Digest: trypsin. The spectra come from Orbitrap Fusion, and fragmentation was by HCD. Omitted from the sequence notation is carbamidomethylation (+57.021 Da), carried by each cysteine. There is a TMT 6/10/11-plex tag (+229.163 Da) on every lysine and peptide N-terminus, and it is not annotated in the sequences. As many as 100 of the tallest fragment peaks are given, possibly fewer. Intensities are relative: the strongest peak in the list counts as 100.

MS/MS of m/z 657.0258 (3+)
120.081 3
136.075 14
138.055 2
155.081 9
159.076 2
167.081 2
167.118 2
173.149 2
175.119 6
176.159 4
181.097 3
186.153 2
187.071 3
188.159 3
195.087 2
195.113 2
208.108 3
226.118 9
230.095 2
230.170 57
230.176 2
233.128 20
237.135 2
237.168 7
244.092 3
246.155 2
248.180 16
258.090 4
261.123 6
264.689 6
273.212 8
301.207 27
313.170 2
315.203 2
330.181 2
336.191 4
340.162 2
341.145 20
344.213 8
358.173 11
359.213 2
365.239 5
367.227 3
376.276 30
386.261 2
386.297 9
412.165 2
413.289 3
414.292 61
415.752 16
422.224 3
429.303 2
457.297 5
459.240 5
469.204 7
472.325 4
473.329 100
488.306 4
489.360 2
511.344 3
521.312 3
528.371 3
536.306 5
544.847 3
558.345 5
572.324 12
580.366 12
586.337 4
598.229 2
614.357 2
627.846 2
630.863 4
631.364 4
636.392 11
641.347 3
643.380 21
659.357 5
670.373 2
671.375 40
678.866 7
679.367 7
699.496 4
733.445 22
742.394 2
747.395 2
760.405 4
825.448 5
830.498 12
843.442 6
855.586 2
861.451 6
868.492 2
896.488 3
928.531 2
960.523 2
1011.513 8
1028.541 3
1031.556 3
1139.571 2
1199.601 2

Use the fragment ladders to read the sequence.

The precursor appears at m/z 657.0258 with charge 3+; its neutral mass is 1968.056 Da.

The y ladder begins at 19.018 (water plus a proton) and is read from the C-terminus:
y1 376.276: +357.258 = K(+229.16)
y2 473.329: +97.053 = P
y3 636.392: +163.063 = Y
y4 733.445: +97.053 = P
y5 830.498: +97.053 = P
What is left from the last y ion to MH+: 1138.56 = a gap, left open

b ions: N-terminus first, starting mass one proton (1.007):
b1 301.207: +300.200 = A with the terminal +229.16
b2 414.292: +113.085 = L/I
b3 511.344: +97.052 = P
b4 671.375: +160.031 = C(+57.02)
b6 825.448: +154.073 = possibly G + P
b7 896.488: +71.040 = A
b8 1011.513: +115.025 = D
b9 1139.571: +128.058 = Q

Putting the steps together: ALPC<gap 154.073>ADQPPYPK. This is not a full sequence. L stands for leucine or isoleucine, which have the same mass.

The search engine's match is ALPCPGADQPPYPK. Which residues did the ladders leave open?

154.073 Da is PG, whose residues add up to 154.074.
Total: 1968.054 Da calculated, 1968.056 Da from the precursor.

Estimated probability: 0.99
Labelled peaks:
136.075: immonium Y
155.081: PG internal
159.076: AD-CO internal
167.118: PP-CO internal
187.071: AD internal
195.113: PP internal
226.118: QP internal
230.095: PC-CO internal
230.170: tag ion
233.128: PY-CO internal
237.168: y2++
244.092: DQ internal
258.090: PC internal
261.123: PY internal
273.212: a1
301.207: b1
341.145: DQP internal
358.173: PPY internal
367.227: y4++
376.276: y1
386.297: a2
412.165: PCPG internal
414.292: b2
415.752: y5++
469.204: PGADQ internal
473.329: y2
511.344: b3
598.229: PCPGAD internal
636.392: y3
643.380: a4
671.375: b4
733.445: y4
825.448: b6
830.498: y5
868.492: a7
896.488: b7
1011.513: b8
1139.571: b9